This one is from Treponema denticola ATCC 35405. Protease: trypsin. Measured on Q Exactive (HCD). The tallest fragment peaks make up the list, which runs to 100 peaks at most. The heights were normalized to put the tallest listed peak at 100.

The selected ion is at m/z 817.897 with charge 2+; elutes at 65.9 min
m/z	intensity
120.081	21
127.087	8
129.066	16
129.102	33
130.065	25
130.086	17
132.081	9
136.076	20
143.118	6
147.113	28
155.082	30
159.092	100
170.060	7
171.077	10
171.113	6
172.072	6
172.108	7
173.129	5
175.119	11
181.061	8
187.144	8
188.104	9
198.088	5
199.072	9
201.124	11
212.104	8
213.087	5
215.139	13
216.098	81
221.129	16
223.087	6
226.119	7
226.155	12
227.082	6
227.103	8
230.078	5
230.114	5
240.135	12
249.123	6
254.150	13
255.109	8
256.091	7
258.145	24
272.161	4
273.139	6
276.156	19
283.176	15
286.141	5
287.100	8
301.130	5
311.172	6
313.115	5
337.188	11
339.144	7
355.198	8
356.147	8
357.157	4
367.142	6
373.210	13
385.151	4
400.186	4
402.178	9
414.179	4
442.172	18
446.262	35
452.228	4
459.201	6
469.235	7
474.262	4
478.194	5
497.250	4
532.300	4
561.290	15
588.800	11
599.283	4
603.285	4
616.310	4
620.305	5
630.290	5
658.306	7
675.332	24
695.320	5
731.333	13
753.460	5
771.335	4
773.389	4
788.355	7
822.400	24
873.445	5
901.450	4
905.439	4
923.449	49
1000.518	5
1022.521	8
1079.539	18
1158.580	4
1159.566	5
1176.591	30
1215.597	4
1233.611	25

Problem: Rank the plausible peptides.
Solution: TNWGPGVTFNDGIEK (prob. 99%)

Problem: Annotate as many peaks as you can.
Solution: 120.081 = immonium F | 127.087 = int(GP-28) | 129.102 = y1-18 | 130.086 = y1-17 | 143.118 = int(GI-28) | 147.113 = y1 | 155.082 = int(GP) | 159.092 = immonium W | 171.113 = int(GI) | 173.129 = int(VT-28) | 188.104 = a2 | 198.088 = b2-18 | 199.072 = b2-17 | 201.124 = int(VT) | 212.104 = int(GPG) | 216.098 = b2 | 221.129 = int(TF-28) | 230.078 = int(ND) | 249.123 = int(TF) | 254.150 = int(PGV) | 258.145 = y2-18 | 276.156 = y2 | 286.141 = int(DGI) | 287.100 = int(NDG) | 301.130 = int(NW) | 311.172 = int(GPGV) | 355.198 = int(PGVT) | 385.151 = b3-17 | 400.186 = int(NDGI) | 402.178 = b3 | 442.172 = b4-17 | 446.262 = y4 | 459.201 = b4 | 478.194 = int(TFND) | 561.290 = y5 | 588.800 = y11(2+) | 616.310 = int(PGVTFN) | 658.306 = y6-17 | 675.332 = y6 | 695.320 = b7-17 | 822.400 = y7 | 905.439 = y8-18 | 923.449 = y8 | 1022.521 = y9 | 1079.539 = y10 | 1158.580 = y11-18 | 1159.566 = y11-17 | 1176.591 = y11 | 1215.597 = y12-18 | 1233.611 = y12

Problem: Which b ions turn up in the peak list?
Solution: b2, b3 and b4.